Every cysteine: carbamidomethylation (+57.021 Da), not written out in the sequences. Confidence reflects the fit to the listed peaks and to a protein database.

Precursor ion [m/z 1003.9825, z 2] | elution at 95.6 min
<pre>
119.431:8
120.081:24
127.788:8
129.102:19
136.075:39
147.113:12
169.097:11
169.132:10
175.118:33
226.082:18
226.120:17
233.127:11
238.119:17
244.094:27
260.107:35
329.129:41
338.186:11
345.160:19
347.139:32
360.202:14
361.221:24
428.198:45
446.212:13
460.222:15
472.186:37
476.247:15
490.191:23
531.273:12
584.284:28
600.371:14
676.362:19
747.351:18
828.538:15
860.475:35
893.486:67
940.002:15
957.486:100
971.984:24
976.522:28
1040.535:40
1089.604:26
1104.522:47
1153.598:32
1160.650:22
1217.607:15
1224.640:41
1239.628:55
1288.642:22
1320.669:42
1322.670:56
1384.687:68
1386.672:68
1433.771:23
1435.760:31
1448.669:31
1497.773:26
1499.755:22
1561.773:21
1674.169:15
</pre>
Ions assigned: {"y1": 175.118, "y2": 338.186, "y4": 584.284, "y5": 747.351, "y7": 957.486, "y8": 1104.522, "y9": 1217.607, "y10": 1288.642, "y11": 1448.669, "y12": 1561.773, "b2": 260.107, "b3": 347.139, "b4": 446.212, "y7-CH4SO": 893.486, "y10-CH4SO": 1224.640, "b3-H2O": 329.129, "b4-H2O": 428.198, "precursor-CH4SO++": 971.984, "int ICA": 345.160, "int CSVI": 460.222, "Imm-Y": 136.075}
Top candidate: VCSVICALM[Oxidation]PLYVM[Oxidation]YR
Reliability: 99%
Mods: oxidation on M9 and oxidation on M14 | Monoisotopic mass: 2005.9498 Da | Precursor error: +0.3 ppm | Share of listed intensity explained: 42% | Backbone bonds with an ion: 12 of 15 | Protein: phosphatidate cytidylyltransferase (KIW84_054312, A0A9D4WU11) | Taxon: Pisum sativum | Measured neutral mass: 2005.950 Da | Order not fixed by the main ion series: V1-C2, P10-L11, V13-M14

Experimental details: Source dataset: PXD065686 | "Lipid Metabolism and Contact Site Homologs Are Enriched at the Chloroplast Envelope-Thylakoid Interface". The sample comes from Lathyrus oleraceus. Proteolytic enzyme: trypsin. Run on Orbitrap Eclipse.